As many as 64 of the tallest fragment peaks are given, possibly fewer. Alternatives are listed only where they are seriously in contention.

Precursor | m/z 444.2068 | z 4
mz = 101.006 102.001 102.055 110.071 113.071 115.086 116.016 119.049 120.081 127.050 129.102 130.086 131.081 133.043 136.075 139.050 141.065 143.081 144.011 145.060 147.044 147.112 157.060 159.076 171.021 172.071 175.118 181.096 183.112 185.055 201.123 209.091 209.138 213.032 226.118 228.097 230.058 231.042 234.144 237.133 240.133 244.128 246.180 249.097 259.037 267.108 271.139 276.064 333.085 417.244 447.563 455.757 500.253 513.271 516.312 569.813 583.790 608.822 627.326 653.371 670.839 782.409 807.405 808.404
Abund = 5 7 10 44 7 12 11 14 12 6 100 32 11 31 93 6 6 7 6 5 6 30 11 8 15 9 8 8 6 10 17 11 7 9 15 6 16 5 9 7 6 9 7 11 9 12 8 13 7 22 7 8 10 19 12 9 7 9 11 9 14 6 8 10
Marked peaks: 147.112 y1, 246.180 y2, 417.244 y4, 516.312 y5, 653.371 y6, 782.409 y7, 455.757 y8^2+, 513.271 y9^2+, 569.813 y10^2+, 627.326 y11^2+, 670.839 y12^2+, 447.563 y12^3+, 500.253 y14^3+, 276.064 b2, 333.085 b3, 129.102 y1-H2O, 130.086 y1-NH3, 133.043 a1, 271.139 VGN internal, 102.055 E immonium, 110.071 H immonium
Assignment: C(cam)DGTSDIDKEHVGNVK
Reliability: 0.99
Chemical formula: C71H116N22O29S
Precursor error: -1.0 ppm
Cleavages seen: 13 of 15
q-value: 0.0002
Protein: Bm4435 (Bm4435, A0A4E9EYK4)
Measured neutral mass: 1772.798 Da
Stretches of unproven order: C1-D2, G13-N14

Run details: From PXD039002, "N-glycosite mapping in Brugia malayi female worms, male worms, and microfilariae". Source organism: Brugia malayi. Conditions of this sample: material: whole worms; time: adult male; treatment: PNGase F deglycosylation in 18O water; extract: total tryptic peptides (no enrichment). Proteins were proteolysed with trypsin. The mass spectrometer used for acquisition was Q Exactive.